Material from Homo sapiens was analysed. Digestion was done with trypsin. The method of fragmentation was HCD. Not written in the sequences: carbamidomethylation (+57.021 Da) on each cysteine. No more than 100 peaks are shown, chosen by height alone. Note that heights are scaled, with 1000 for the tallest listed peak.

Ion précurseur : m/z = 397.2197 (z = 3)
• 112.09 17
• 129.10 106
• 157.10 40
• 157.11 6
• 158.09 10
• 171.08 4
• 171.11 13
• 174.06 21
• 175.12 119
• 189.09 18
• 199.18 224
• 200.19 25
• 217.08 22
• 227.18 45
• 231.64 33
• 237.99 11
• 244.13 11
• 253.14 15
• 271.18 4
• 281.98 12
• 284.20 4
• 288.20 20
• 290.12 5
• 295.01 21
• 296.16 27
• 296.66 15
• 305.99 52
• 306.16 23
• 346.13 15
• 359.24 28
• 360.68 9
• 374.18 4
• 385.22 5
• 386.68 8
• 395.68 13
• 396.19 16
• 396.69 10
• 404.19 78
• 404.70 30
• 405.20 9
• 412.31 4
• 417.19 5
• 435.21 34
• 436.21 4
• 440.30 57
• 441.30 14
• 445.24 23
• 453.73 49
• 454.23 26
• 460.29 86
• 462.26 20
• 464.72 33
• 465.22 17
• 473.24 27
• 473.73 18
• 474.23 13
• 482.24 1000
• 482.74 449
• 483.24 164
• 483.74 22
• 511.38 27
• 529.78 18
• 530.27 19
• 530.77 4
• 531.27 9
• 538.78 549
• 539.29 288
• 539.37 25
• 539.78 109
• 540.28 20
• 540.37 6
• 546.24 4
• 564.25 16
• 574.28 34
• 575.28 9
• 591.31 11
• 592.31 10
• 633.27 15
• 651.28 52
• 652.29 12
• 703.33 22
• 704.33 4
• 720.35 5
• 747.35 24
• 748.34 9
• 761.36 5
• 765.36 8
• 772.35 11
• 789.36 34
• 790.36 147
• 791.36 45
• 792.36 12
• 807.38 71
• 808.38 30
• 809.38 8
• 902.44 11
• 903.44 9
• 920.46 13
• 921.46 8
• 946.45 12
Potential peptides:
1. ILGVSEEMRR | near certain, 99%
Modified residues: none | Explained intensity: 81% | Backbone bonds with an ion: 8 of 9 | From protein: Breast cancer anti-estrogen resistance protein 3 (BCAR3, O75815) | Position in protein: 566-575 | Observed mass: 1188.637 Da | Order not shown by the fragments: M8-R9
Fragment annotation:
imm. R-NH3 112.09
internal GV-CO 129.10
internal GV 157.10
y1-H2O 157.11
y1-NH3 158.09
internal LG 171.11
y1 175.12
internal SE-CO 189.09
a2 199.18
a2 iso1 200.19
internal SE 217.08
b2 227.18
y3++ 231.64
internal GVS 244.13
b3 284.20
y4++ 296.16
y4++ iso1 296.66
internal SEE 346.13
y5++ 360.68
y6++ 404.19
y6++ iso1 404.70
y6++ iso2 405.20
internal EMR 417.19
y3-NH3 445.24
y7++ 453.73
y7++ iso1 454.23
y3 462.26
y8-H2O++ 473.24
y8-NH3++ 473.73
y8-NH3++ iso1 474.23
y8++ 482.24
y8++ iso1 482.74
y8++ iso2 483.24
y8++ iso3 483.74
y9-H2O++ 529.78
y9-NH3++ 530.27
y9-NH3++ iso1 530.77
y9++ 538.78
y9++ iso1 539.29
y9++ iso2 539.78
y9++ iso3 540.28
internal EEMR 546.24
y4-NH3 574.28
y4-NH3 iso1 575.28
y4 591.31
y5-NH3 703.33
y5-NH3 iso1 704.33
y5 720.35
y6-NH3 790.36
y6-NH3 iso1 791.36
y6-NH3 iso2 792.36
y8-NH3 946.45